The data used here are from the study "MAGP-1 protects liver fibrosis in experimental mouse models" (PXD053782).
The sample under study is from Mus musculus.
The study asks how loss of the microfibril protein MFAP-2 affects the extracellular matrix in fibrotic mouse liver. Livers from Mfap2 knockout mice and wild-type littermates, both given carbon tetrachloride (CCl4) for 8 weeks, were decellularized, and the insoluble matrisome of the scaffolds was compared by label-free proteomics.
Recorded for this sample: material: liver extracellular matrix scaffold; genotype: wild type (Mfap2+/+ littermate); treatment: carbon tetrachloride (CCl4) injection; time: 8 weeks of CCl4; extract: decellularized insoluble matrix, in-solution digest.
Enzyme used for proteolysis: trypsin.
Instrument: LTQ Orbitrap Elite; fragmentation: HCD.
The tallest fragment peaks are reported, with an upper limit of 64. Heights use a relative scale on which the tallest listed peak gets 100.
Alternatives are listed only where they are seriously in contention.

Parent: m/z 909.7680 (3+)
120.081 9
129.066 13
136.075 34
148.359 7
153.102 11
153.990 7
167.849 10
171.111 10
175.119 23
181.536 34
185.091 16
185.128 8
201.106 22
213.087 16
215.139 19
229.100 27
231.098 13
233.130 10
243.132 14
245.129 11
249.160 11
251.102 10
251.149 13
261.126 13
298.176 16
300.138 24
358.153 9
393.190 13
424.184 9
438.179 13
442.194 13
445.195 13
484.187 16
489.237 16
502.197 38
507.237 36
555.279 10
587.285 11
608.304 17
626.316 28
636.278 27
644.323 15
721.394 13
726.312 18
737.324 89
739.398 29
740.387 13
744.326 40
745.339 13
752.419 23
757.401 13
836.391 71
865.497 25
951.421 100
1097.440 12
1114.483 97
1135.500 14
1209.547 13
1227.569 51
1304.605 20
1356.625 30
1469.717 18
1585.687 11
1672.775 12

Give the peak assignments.
951.42 [y8], 1114.48 [y9], 737.32 [y6], 836.39 [y7], 1227.57 [y10], 502.20 [int. PMASD], 507.24 [y4], 136.08 [Imm-Y], 739.40 [b8-H2O], 626.32 [b7-H2O], 229.10 [int. PM], 636.28 [y5], 300.14 [int. PMA], 175.12 [y1], 201.11 [int. PM-CO], 215.14 [int. TL], 213.09 [int. ET-H2O], 644.32 [b7], 243.13 [int. LE], 445.20 [int. SDLE], 393.19 [y3], 442.19 [b5-H2O], 231.10 [int. ET], 757.40 [b8], 129.07 [b2], 1209.55 [y10-H2O], 555.28 [b6-H2O], 185.13 [int. LA]

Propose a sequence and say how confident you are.
GAETTLALPMASDLELYDVTENSMR
Conf.: high
Competing matches: none found

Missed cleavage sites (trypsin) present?
The peptide contains none.

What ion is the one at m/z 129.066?
The identity of the m/z 129.066 peak is b2: the first 2 residues (GA), charge 1+.

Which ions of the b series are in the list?
b2, b7 and b8.